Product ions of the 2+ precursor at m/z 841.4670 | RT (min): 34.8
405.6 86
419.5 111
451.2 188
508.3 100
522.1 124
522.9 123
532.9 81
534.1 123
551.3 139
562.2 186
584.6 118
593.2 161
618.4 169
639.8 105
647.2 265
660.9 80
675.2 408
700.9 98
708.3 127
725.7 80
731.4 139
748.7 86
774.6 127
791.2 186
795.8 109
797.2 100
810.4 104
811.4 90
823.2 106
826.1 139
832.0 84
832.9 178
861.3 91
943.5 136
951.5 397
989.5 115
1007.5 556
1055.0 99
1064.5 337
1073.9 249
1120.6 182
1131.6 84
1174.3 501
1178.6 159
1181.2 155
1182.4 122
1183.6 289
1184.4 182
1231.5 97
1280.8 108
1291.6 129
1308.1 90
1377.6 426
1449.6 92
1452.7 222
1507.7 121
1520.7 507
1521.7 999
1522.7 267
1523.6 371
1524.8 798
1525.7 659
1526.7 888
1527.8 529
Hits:
1) (+304.21)-PC(+57.02)IYLINLSER, almost certain, 99%
PTMs: an iTRAQ 8-plex tag on the N-terminus and carbamidomethylation on C2
Molecular formula: C68[13C]7H124N19[15N]O21S
Monoisotopic mass: 1680.9176 Da
Precursor error: +1.1 ppm
Cleavages seen: 7 of 10
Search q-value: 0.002
From protein: Obg-like ATPase 1 (OLA1, P38219)
Taxon: Saccharomyces cerevisiae
Residues the ladder does not order: P1-C2, Y4-L5, S9-E10
Annotated peaks: 562.2 b2 | 618.4 y5 | 675.2 b3 | 731.4 y6 | 810.4 a4 | 951.5 b5 | 989.5 y8-H2O | 1007.5 y8 | 1064.5 b6 | 1120.6 y9 | 1178.6 b7 | 1291.6 b8 | 1507.7 b10

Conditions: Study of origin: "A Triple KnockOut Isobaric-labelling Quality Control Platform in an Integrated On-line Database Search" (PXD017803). Species sampled: Saccharomyces cerevisiae. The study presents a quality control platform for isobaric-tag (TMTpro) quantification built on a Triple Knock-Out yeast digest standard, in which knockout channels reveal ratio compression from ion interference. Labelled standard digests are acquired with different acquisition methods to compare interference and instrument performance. The digesting enzyme was trypsin. These are CID spectra. Expect fragment mass errors of up to 0.5 m/z.